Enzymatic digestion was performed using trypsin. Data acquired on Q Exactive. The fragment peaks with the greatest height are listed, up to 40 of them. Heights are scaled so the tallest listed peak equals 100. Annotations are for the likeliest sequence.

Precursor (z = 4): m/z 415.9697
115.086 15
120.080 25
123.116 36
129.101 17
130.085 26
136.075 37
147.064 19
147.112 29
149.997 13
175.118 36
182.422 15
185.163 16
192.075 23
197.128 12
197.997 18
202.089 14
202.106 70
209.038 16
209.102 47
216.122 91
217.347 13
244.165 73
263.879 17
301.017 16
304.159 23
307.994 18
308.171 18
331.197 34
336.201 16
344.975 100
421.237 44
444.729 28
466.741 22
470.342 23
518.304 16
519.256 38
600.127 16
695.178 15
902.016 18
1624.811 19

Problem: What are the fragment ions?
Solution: 147.112 y1 | 244.165 y2 | 331.197 y3 | 519.256 y5 | 209.102 b2 | 308.171 b3 | 336.201 b6 2+ | 466.741 b8 2+ | 129.101 y1-H2O | 130.085 y1-NH3

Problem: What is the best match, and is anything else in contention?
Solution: AHVLIHC[+57.0215]TPIGMSPK (confidence 0.99)